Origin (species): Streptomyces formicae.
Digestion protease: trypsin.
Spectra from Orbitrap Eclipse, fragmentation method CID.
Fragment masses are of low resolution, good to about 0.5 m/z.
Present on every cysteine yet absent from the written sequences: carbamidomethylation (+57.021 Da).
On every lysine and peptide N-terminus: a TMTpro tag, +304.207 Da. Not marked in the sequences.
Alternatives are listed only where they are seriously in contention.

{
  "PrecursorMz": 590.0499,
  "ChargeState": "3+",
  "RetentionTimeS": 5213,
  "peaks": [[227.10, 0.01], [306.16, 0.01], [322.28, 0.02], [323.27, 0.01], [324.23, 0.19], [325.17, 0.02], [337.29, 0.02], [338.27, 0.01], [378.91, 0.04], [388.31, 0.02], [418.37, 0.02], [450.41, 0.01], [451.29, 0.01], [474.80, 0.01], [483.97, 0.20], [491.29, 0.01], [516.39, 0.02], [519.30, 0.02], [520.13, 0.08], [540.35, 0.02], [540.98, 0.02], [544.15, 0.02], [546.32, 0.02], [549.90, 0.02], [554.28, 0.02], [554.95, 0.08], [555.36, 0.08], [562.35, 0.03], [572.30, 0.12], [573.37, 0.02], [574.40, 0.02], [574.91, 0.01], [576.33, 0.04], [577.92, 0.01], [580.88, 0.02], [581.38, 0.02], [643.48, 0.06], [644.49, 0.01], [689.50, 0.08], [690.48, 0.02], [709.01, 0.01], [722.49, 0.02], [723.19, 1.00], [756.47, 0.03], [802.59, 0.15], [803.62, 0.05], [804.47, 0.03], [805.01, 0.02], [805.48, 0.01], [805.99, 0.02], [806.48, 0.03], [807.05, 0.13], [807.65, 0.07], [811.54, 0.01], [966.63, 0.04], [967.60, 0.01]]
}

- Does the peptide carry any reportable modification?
  Nope.

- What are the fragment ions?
    324.23 y3
  378.91 y4^2+
  483.97 y6^2+
  576.33 b3
  689.50 b4
  690.48 b4 iso1
  723.19 b8^2+
  756.47 y4
  802.59 b5
  803.62 b5 iso1
  807.05 b10^2+
  966.63 y6
  967.60 y6 iso1

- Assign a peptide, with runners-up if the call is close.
  1. ISALLPLKPAH - 99%